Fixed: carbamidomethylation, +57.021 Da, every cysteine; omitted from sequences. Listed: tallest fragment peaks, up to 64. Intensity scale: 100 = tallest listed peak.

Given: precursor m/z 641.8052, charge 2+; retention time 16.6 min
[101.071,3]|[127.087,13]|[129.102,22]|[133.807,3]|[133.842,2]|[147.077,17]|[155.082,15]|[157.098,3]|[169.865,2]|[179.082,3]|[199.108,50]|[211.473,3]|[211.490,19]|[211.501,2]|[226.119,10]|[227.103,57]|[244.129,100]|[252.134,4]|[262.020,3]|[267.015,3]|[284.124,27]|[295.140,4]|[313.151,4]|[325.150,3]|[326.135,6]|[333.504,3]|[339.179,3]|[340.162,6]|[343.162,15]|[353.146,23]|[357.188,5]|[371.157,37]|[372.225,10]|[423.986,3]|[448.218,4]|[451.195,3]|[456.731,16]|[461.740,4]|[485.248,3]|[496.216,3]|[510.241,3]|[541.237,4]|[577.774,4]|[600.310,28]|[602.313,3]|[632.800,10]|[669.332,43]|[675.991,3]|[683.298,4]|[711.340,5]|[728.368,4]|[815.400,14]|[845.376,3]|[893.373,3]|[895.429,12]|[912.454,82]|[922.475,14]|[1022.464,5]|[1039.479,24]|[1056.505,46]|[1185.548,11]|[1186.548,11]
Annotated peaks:
101.071: Imm-Q
147.077: y1+
199.108: a2+
226.119: y2-H2O+
227.103: b2+
244.129: y2+
284.124: b3+
295.140: internal-PSQ-H2O
313.151: internal-PSQ
343.162: a4+
353.146: b4-H2O+
357.188: internal-GGNK
371.157: b4+
372.225: y3+
448.218: y9-NH3++
456.731: y9++
541.237: internal-PSQGGN
600.310: y6+
632.800: prec-H2O++
683.298: b7+
711.340: y7-NH3+
728.368: y7+
815.400: y8+
893.373: b10-H2O+
895.429: y9-NH3+
912.454: y9+
1022.464: b11-NH3+
1039.479: b11+
1056.505: y11+
1185.548: y12+
1186.548: y12+ 13C
Peptide candidates:
- PEGSPSQGGNKPQ (near certain)
Mods: none
Formula: C52H83N17O21
Monoisotopic mass: 1281.5949 Da
Cleavages seen: 10 of 12

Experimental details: Taxon: Homo sapiens. Sample details: material: stimulated saliva; extract: LysC and trypsin digest; method: nano-LC C18 reversed phase, Q Exactive HF, top12 DDA HCD. These are HCD spectra.